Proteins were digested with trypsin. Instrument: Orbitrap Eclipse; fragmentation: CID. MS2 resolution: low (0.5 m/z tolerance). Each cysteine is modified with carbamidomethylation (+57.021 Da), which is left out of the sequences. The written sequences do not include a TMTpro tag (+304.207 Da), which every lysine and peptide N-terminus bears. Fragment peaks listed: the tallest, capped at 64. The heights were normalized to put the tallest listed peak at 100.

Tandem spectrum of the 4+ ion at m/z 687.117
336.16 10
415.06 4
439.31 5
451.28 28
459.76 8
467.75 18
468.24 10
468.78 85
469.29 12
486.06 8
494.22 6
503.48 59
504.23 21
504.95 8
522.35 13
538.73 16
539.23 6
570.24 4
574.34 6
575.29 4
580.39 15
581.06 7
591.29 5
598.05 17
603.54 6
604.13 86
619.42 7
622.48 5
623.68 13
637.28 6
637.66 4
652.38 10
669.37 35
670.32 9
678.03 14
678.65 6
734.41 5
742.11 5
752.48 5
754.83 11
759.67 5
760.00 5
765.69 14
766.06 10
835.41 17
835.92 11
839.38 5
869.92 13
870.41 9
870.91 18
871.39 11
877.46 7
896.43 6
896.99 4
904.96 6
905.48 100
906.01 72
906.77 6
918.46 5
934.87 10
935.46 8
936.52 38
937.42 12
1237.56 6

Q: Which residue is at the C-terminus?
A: Lysine, i.e. K.

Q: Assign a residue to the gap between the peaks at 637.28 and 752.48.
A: Taking the difference yields 115.20, in agreement with aspartate (D), residue mass 115.03.

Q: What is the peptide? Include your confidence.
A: QSATGQGAAKDDAPSDDAK
Match probability: 99%

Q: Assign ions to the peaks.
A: y1 451.28; b7(2+) 467.75; y6(2+) 468.78; y2 522.35; b9(2+) 538.73; b3-NH3 574.34; b3 591.29; y13(3+) 623.68; y3 637.28; y4-H2O 734.41; y4 752.48; b10(2+) 754.83; y10(2+) 835.41; y5 839.38; b12(2+) 869.92; y11(2+) 870.91; b6 877.46; b13(2+) 905.48; y6-H2O 918.46; y13(2+) 934.87; y6 936.52; y6 13C 937.42; y9 1237.56

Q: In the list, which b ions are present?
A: b3, b6, b7, b9, b10, b12 and b13.